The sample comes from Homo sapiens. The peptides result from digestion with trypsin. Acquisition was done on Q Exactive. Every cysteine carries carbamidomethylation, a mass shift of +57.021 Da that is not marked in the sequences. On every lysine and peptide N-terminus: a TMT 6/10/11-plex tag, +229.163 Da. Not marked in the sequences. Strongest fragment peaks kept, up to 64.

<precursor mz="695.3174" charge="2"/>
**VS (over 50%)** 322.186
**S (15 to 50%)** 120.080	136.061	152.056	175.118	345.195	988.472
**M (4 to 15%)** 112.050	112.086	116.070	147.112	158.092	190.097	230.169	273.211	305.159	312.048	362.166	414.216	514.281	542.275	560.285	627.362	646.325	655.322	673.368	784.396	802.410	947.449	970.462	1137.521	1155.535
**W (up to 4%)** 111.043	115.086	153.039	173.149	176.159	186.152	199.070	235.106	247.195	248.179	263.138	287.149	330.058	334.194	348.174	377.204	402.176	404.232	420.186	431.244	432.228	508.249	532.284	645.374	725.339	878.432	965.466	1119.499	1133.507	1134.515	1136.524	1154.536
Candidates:
1. DS(+79.97)QIEADFR [very high, 99%]
PTMs: phosphorylation on S2
Explained intensity: 54%
Bond coverage: 5 of 8
From protein: DNA topoisomerase 1 (TOP1, P11387)
Order not fixed by the main ion series: Q3-E5, A6-D7
Explained peaks: y2 (322.186), y1 (175.118), Imm-F (120.080), b1 (345.195), tag ion (230.169), b7-H3PO4 (970.462), b3-H3PO4 (542.275), y2-NH3 (305.159), b2-H3PO4 (414.216), y1-NH3 (158.092), prec-H3PO4^2 (646.325), b5-H3PO4 (784.396), y8-H3PO4 (947.449), Imm-R-NH3 (112.086), y4 (508.249), y3-NH3 (420.186), y7 (878.432)